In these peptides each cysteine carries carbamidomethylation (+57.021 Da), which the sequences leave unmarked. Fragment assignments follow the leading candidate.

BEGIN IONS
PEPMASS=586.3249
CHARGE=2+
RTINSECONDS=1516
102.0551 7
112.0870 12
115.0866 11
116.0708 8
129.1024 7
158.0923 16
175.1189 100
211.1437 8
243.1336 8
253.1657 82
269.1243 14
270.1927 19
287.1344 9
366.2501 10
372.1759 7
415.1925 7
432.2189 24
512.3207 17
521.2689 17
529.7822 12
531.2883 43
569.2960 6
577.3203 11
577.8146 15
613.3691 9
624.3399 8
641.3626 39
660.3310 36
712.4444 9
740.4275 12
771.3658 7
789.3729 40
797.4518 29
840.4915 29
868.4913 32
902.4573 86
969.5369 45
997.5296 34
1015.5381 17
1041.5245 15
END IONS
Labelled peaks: y1 = 175.1189, y4 = 432.2189, y5 = 531.2883, y6 = 660.3310, y7 = 789.3729, y8 = 902.4573, y9^2 = 529.7822, b2 = 270.1927, b4 = 512.3207, b5 = 641.3626, b6 = 740.4275, b7 = 797.4518, b8 = 868.4913, b9 = 997.5296, y1-NH3 = 158.0923, y2-NH3 = 287.1344, y4-NH3 = 415.1925, y7-H2O = 771.3658, y9-NH3 = 1041.5245, y9-NH3^2 = 521.2689, b2-NH3 = 253.1657, b3-NH3 = 366.2501, b5-NH3 = 624.3399, a5 = 613.3691, a8 = 840.4915, a9 = 969.5369, prec-H2O^2 = 577.3203, prec-NH3^2 = 577.8146, int LE = 243.1336, int LEE = 372.1759, imm(E) = 102.0551, imm(R-NH3) = 112.0870
Ranked matches: {"LRLEEVGAER": "secure"}
Formula: C49H86N16O17 | Theoretical neutral mass: 1170.6357 Da | Error: -0.4 ppm | Explained intensity: 91% | Bonds covered: 9 of 9 | Observed mass: 1170.635 Da | Residues the ladder does not order: none

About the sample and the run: Conditions of this sample: run type: standard. The peptide ions were fragmented by HCD. These are synthetic peptides, not a digest.